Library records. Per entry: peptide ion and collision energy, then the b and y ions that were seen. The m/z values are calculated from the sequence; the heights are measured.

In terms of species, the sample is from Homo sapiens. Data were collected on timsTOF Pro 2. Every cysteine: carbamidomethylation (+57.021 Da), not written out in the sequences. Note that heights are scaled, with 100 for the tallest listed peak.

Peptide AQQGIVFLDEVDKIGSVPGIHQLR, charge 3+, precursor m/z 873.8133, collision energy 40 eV
362.2166	57	y6++
410.7430	83	y7++
460.2773	69	y8++
498.2671	44	b5
553.3205	19	y4
597.3355	78	b6
744.4039	19	b7
820.4788	98	y7
919.5472	19	y8
938.5180	48	y17++
1006.5792	89	y9
1012.0522	98	y18++
1061.5864	100	y19++
1063.6007	44	y10
1118.1284	48	y20++
1146.6392	46	y21++
1176.6848	65	y11
1210.6685	80	y22++
1304.7798	19	y12

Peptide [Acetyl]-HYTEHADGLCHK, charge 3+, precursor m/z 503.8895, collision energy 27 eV
279.1469	100	y4++
307.6576	37	y5++
365.1711	56	y6++
557.2864	43	y4
573.2303	62	b4
614.3079	65	y5
729.3348	42	y6

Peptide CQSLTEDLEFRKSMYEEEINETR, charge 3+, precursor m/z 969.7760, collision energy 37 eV
289.0965	100	b2
947.4139	42	b8
1019.4640	42	y8
1210.0577	51	y19++
1310.1157	70	y21++

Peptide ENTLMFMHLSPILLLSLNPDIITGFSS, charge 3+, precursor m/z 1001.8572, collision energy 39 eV
340.1503	57	y3
458.2245	11	b4
498.2195	53	y5
611.3035	100	y6
707.8465	47	b12++
764.3885	57	b13++
820.9306	48	b14++
877.4726	29	b15++
920.9886	37	b16++
936.4673	13	y9
977.5306	11	b17++
1004.4329	13	b8
1034.5521	68	b18++
1050.5103	29	y10
1140.5919	78	b20++
1197.1340	29	b21++
1204.5490	54	b10
1250.6263	13	y12
1304.1998	49	b23++
1380.7394	69	y25++
1406.2449	57	b25++

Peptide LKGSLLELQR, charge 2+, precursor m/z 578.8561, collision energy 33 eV
299.2078	45	b3
303.1775	11	y2
386.2398	46	b4
416.2616	21	y3
499.3239	32	b5
545.3042	62	y4
658.3882	52	y5
771.4723	46	y6
858.5043	24	y7
915.5258	100	y8
1043.6207	27	y9

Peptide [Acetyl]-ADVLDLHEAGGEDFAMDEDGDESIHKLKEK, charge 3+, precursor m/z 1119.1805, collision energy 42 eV
328.1503	75	b3
556.2613	38	b5
625.2884	17	b12++
806.4043	36	b7
935.4469	39	b8
996.4726	17	y17++
1006.4840	33	b9
1063.5055	100	b10
1118.5073	84	y19++
1120.5270	94	b11
1211.0474	17	y22++
1275.5687	38	y23++
1621.7433	61	y29++

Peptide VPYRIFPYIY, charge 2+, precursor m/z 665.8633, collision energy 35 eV
295.1652	76	y2
516.2929	45	b4
555.2813	73	y4
629.3770	16	b5
776.4454	69	b6
873.4981	15	b7
971.5349	16	y7
1036.5615	100	b8
1134.5983	18	y8
1149.6455	15	b9
1231.6510	36	y9

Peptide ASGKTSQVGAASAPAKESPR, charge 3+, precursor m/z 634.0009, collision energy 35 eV
272.1717	57	y2
359.2037	13	y3
380.2034	66	b8++
392.7192	79	y7++
408.7141	13	b9++
428.2378	27	y8++
444.2327	61	b10++
471.7538	70	y9++
479.7513	60	b11++
488.2463	100	y4
507.2724	13	y10++
571.3016	70	y12++
616.3413	31	y5
620.8359	16	y13++
660.3311	27	b7
684.8651	40	y14++
687.3784	14	y6
728.3812	66	y15++
759.3995	27	b8
771.3995	68	b17++
778.9050	14	y16++
784.4312	81	y7
816.4210	30	b9
855.4683	31	y8
887.4581	14	b10
942.5003	29	y9
1013.5374	87	y10
1084.5746	55	y11
1141.5961	71	y12

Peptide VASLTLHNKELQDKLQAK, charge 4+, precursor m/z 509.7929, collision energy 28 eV
346.2085	9	y3
459.2926	50	y4
587.3875	29	y5
600.8510	18	y10++
657.8724	100	y11++
702.4145	43	y6
725.3884	57	b13++
726.4019	32	y12++
782.9439	27	y13++
830.4730	33	y7
836.4625	18	b8
943.5571	19	y8
1072.5997	9	y9
1200.6947	10	y10
1314.7375	10	y11

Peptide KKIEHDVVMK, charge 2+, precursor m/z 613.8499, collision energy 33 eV
257.1972	26	b2
278.1533	78	y2
370.2813	90	b3
377.2217	94	y3
476.2901	83	y4
499.3239	13	b4
591.3171	52	y5
636.3828	60	b5
728.3760	53	y6
751.4097	45	b6
850.4781	41	b7
857.4186	45	y7
949.5466	60	b8
970.5026	84	y8
1080.5870	100	b9
1098.5975	64	y9

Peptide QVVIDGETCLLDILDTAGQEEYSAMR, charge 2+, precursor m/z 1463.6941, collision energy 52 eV
464.2286	22	y4
555.3137	75	b5
1013.4357	100	y8
1070.4572	47	y9
1115.5402	53	b10
1242.5419	24	y11
1357.5688	27	y12
1456.7352	47	b13
1470.6530	22	y13
1569.8192	49	b14
1698.7639	59	y15

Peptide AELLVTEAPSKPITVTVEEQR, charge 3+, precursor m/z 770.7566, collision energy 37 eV
201.0870	33	b2
303.1775	33	y2
314.1711	100	b3
381.1931	54	y6++
427.2551	9	b4
432.2201	31	y3
481.2511	56	y8++
526.3235	19	b5
561.2627	9	y4
570.3190	8	b11++
586.3195	8	y10++
618.8453	37	b12++
627.3712	33	b6
650.3670	8	y11++
660.3311	32	y5
742.4094	20	y13++
756.4138	33	b7
761.3788	33	y6
777.9279	54	y14++
827.4509	46	b8
842.4492	50	y15++
860.4472	30	y7
892.9731	32	y16++
942.5073	54	y17++
961.4949	43	y8
999.0493	46	y18++
1171.6317	68	y10

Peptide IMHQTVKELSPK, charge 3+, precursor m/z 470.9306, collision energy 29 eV
419.7338	29	b7++
444.2816	74	y4
451.2713	33	y8++
515.3006	33	y9++
573.3243	32	y5
583.8300	100	y10++
611.2970	35	b5
649.3503	31	y11++
701.4192	17	y6
901.5353	92	y8
1029.5939	15	y9

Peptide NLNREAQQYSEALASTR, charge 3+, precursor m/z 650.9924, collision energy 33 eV
413.7119	23	b7++
434.2358	49	y4
477.7412	33	b8++
547.3198	96	y5
559.2729	100	b9++
618.3569	50	y6
698.3580	84	b6
727.3495	45	y13++
747.3995	55	y7
826.4166	10	b7
834.4316	30	y8
954.4752	24	b8
997.4949	59	y9
1125.5535	21	y10